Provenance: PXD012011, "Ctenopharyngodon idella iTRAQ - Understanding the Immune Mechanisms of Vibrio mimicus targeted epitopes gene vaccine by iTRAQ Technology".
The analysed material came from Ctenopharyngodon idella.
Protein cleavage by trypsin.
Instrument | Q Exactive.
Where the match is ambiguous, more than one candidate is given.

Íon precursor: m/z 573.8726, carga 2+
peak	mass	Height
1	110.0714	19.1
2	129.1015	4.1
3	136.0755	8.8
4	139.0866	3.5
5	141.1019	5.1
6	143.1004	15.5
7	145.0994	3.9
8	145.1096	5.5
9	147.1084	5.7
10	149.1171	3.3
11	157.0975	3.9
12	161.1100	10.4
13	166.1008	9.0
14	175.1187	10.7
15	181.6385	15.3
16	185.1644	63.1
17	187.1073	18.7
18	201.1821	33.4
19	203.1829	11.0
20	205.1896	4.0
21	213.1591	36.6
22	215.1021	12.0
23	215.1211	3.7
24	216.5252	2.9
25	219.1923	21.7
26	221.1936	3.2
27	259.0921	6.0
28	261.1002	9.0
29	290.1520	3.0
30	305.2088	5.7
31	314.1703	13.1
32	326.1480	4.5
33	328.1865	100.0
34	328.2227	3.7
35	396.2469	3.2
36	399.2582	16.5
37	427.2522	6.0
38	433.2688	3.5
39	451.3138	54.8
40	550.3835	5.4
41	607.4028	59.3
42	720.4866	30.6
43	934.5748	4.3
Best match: IVDVLGVK[iTRAQ8plex] (almost certain, 99%)
Modified residues: an iTRAQ 8-plex tag on K8
Chemical formula: C46[13C]7H95N12[15N]O14
Calculated monoisotopic mass: 1145.7327 Da
Precursor error: -1.8 ppm
Matched intensity: 65%
Cleavages seen: 6 of 7
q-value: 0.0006
Measured neutral mass: 1145.731 Da
Order not fixed by the main ion series: I1-V2
Annotation: y1 = 451.3138 | y2 = 550.3835 | y3 = 607.4028 | y4 = 720.4866 | y6 = 934.5748 | b2 = 213.1591 | b3 = 328.1865 | b4 = 427.2522 | a2 = 185.1644 | a4 = 399.2582 | int. GV-CO = 129.1015 | int. GV = 157.0975 | int. VD-CO = 187.1073 | int. VD = 215.1021 | int. VDV = 314.1703 | cleaved tag = 305.2088